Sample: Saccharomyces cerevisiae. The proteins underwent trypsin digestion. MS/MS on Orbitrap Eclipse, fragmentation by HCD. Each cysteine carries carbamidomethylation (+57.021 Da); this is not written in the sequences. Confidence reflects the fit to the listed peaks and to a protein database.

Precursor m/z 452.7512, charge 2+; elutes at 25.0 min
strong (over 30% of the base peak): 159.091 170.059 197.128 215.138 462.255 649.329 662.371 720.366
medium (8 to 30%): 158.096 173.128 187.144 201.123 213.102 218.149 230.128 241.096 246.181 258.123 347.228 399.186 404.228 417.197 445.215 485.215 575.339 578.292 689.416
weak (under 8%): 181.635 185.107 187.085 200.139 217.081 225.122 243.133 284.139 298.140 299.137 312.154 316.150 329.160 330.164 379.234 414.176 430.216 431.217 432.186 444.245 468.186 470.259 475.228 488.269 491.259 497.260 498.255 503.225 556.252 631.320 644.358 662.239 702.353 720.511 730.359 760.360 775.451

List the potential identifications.
EISLDTVK
Estimated confidence: 99%

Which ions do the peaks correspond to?
| m/z | ion |
|---|---|
| 246.181 | y(2) |
| 347.228 | y(3) |
| 462.255 | y(4) |
| 575.339 | y(5) |
| 662.371 | y(6) |
| 775.451 | y(7) |
| 243.133 | b(2) |
| 330.164 | b(3) |
| 444.245 | y(4)-H2O |
| 644.358 | y(6)-H2O |
| 225.122 | b(2)-H2O |
| 312.154 | b(3)-H2O |
| 215.138 | a(2) |
| 298.140 | internal-SLD-H2O |
| 316.150 | internal-SLD |
| 417.197 | internal-SLDT |

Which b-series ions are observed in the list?
b2 and b3.

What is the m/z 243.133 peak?
The signal at m/z 243.133 corresponds to b(2), namely the first 2 residues (EI), charge 1+.